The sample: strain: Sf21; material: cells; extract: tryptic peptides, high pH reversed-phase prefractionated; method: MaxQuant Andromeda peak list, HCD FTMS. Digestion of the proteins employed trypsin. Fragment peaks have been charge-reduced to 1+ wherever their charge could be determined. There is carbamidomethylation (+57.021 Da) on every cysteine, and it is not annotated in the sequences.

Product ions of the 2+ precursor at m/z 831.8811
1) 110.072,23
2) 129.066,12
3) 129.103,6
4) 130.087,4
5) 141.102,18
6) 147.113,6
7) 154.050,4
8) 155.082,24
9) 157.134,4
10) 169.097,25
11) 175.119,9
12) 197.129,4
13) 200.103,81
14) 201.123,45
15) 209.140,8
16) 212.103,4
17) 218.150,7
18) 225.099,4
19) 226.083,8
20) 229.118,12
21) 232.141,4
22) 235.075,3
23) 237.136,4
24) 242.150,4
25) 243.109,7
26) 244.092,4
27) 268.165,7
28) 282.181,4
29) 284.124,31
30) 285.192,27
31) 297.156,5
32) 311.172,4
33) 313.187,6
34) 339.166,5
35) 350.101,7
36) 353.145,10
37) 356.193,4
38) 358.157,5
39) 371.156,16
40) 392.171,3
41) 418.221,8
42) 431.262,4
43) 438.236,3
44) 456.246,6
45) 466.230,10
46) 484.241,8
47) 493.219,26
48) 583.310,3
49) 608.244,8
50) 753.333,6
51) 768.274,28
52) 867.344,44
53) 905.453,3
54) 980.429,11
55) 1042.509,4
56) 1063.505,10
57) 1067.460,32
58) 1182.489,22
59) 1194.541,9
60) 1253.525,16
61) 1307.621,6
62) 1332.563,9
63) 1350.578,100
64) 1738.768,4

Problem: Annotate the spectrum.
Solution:
- y12+, 1350.578
- b3+, 200.103
- internal-SI, 201.123
- y7+, 867.344
- y9+, 1067.460
- internal-PAD, 284.124
- y6+, 768.274
- a4+, 285.192
- y4+, 493.219
- internal-PA, 169.097
- y10+, 1182.489
- internal-PA-CO, 141.102
- y11+, 1253.525
- internal-PADS, 371.156
- b2+, 129.066
- y8+, 980.429
- y1+, 175.119
- y12-H2O+, 1332.563
- internal-PADSI, 484.241
- y5+, 608.244
- b4+, 313.187
- y2+, 232.141
- internal-ALP, 282.181
- internal-GAL, 242.150
- y3+, 392.171
- internal-PADSIV, 583.310

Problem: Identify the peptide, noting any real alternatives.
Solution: AGALPADSIVCDTCGR
Estimated confidence: very strong